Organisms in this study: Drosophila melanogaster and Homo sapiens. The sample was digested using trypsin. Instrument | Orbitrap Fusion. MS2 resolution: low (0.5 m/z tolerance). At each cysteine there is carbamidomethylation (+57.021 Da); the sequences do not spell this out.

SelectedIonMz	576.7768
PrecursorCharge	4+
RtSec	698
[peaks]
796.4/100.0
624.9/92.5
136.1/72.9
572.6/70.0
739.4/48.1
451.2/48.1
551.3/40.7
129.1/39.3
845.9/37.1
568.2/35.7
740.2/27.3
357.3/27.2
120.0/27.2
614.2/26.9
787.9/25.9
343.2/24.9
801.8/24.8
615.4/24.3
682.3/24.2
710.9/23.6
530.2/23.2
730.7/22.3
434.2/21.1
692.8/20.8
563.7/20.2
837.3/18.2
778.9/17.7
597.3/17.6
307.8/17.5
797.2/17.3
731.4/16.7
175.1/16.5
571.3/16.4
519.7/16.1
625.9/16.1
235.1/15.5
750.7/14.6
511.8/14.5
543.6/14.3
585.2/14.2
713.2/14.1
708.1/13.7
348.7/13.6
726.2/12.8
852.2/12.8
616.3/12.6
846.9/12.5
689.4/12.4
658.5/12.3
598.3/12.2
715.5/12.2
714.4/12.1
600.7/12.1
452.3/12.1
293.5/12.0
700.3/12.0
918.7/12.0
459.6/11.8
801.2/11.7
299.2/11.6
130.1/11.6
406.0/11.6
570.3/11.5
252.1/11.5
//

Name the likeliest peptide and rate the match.
KANHYVNGGDFGNREDQINR - 99%

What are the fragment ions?
175.1 is y1; 530.2 is y4; 551.3 is y9(2+); 624.9 is y10(2+); 682.3 is y11(2+); 739.4 is y13(2+); 796.4 is y14(2+); 845.9 is y15(2+); 451.2 is b4; 614.2 is b5; 307.8 is b5(2+); 357.3 is b6(2+); 710.9 is y12(2+) or b19(3+); 572.6 is p-H2O(4+); 120.0 is immonium F; 136.1 is immonium Y; 452.3 is b4+i

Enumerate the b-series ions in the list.
b4, b5 and b6.